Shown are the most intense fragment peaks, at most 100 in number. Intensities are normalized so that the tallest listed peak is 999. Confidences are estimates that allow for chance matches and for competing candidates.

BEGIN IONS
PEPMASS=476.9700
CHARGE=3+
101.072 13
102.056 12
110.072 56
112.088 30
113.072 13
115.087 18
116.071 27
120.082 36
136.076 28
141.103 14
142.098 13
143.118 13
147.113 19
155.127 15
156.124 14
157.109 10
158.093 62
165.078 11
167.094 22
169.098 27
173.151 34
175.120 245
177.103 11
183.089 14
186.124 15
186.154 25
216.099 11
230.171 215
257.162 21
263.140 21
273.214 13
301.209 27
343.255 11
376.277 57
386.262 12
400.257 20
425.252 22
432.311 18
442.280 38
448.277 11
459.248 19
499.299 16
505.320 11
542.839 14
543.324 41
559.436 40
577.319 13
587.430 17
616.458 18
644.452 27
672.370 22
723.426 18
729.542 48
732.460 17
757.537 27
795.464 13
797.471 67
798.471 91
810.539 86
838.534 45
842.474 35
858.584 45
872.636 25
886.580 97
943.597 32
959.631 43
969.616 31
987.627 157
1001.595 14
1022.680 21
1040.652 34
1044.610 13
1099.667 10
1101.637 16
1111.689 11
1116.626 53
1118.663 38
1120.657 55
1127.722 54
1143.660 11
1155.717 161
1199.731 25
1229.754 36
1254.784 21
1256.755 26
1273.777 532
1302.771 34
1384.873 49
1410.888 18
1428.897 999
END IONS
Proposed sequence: [TMT6plex]-K[TMT6plex]GLETPAVR
Conf.: 0.99
Also possible: none close
PTMs: a TMT 6/10/11-plex tag on the N-terminus and a TMT 6/10/11-plex tag on K1 | Monoisotopic mass: 1427.8866 Da | Error: +1.1 ppm | Explained intensity: 55% | Bonds covered: 8 of 8 | Neutral mass: 1427.888 Da
Peak labels: 102.056 is Imm-E, 112.088 is Imm-R-NH3, 157.109 is y1-H2O, 158.093 is y1-NH3, 175.120 is y1, 230.171 is whole tag, 257.162 is y2-NH3, 425.252 is y4-NH3, 442.280 is y4, 542.839 is b6^2, 543.324 is y5, 559.436 is a1, 587.430 is b1, 616.458 is a2, 644.452 is b2, 672.370 is y6, 729.542 is a3, 757.537 is b3, 842.474 is y8, 858.584 is a4, 886.580 is b4, 959.631 is a5, 969.616 is b5-H2O, 987.627 is b5, 1127.722 is a7, 1155.717 is b7, 1254.784 is b8, 1428.897 is parent

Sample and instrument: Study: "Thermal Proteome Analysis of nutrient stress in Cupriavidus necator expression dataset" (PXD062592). The sample comes from Cupriavidus necator H16. Sample conditions: strain: H16; material: cells. The protease used was trypsin. The instrument used was Q Exactive. The software merged each recognised isotope cluster into one peak at charge 1.